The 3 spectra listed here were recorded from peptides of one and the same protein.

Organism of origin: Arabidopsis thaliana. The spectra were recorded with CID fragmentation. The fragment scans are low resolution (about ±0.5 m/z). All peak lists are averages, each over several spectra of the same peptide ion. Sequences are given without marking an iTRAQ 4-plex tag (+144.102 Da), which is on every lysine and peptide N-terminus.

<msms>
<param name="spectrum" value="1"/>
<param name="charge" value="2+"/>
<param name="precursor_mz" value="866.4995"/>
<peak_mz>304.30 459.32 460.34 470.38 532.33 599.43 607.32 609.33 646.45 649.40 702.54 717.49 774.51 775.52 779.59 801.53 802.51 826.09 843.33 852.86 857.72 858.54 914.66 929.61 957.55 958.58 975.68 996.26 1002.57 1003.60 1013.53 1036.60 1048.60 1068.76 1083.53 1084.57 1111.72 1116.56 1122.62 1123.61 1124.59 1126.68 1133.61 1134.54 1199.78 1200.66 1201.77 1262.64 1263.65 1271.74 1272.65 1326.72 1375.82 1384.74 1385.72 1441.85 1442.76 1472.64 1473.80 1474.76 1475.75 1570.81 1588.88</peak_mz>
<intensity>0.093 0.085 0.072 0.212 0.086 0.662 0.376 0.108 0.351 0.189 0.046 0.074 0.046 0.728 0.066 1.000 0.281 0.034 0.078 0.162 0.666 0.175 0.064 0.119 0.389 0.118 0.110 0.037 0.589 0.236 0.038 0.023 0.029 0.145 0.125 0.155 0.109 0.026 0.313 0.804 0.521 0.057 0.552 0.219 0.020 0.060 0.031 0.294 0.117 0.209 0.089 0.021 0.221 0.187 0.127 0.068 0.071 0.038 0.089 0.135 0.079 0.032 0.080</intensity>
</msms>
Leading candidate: IVLEMAGVENALGK
Reliability: 0.99
Peak annotations: 470.38 is b3 | 532.33 is y4 | 599.43 is b4 | 646.45 is y5 | 702.54 is a5 | 775.52 is y6 | 801.53 is b6 | 802.51 is b6 M+1 | 857.72 is prec-18^2 | 914.66 is y8-17 | 929.61 is a8 | 957.55 is b8 | 958.58 is b8 M+1 | 1002.57 is y9 | 1003.60 is y9 M+1 | 1068.76 is b9-18 | 1116.56 is y10-17 | 1133.61 is y10 | 1134.54 is y10 M+1 | 1200.66 is b10 | 1201.77 is b10 M+1 | 1262.64 is y11 | 1263.65 is y11 M+1 | 1271.74 is b11 | 1272.65 is b11 M+1 | 1375.82 is y12 | 1384.74 is b12 | 1385.72 is b12 M+1 | 1441.85 is b13 | 1442.76 is b13 M+1 | 1474.76 is y13 | 1475.75 is y13 M+1

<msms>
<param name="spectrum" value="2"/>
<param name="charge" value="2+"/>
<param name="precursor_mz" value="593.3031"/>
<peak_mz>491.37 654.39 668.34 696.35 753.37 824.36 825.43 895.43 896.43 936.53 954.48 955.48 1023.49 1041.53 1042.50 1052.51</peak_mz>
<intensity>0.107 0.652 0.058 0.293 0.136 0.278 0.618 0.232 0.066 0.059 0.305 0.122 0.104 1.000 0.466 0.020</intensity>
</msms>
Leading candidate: SEGDYGAAK
Reliability: 0.99
Peak annotations: 668.34 is a5 | 696.35 is b5 | 753.37 is b6 | 824.36 is b7 | 825.43 is y7 | 895.43 is b8 | 896.43 is b8 M+1 | 936.53 is y8-18 | 954.48 is y8 | 955.48 is y8 M+1

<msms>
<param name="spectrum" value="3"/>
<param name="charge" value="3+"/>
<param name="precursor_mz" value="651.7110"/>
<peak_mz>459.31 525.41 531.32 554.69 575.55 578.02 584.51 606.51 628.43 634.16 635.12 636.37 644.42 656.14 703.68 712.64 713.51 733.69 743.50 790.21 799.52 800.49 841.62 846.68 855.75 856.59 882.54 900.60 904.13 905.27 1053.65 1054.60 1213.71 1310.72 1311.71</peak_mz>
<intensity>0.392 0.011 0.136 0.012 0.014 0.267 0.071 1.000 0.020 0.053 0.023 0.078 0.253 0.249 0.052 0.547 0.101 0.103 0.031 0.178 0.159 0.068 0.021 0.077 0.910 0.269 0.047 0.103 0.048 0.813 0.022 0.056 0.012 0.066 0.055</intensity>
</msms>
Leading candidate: VMLRPASPGTGVIAGGAVR
Reliability: 0.99
Peak annotations: 459.31 is y5 | 578.02 is b10^2 | 606.51 is b11^2 | 644.42 is b4 | 656.14 is b12^2 | 712.64 is b13^2 | 733.69 is y16^2 | 790.21 is y17^2 | 799.52 is y9 | 800.49 is y9 M+1 | 846.68 is y18-18^2 | 855.75 is y18^2 | 900.60 is y10 | 1053.65 is b9 | 1054.60 is y12 | 1310.72 is b12 | 1311.71 is b12 M+1

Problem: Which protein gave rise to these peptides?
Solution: Small ribosomal subunit protein uS5c (rps5, P93014).

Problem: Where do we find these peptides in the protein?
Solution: SEGDYGAAK (222-230), VMLRPASPGTGVIAGGAVR (231-249), IVLEMAGVENALGK (250-263).

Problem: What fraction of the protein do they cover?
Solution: Residue count: 42 covered of 303 total (14%).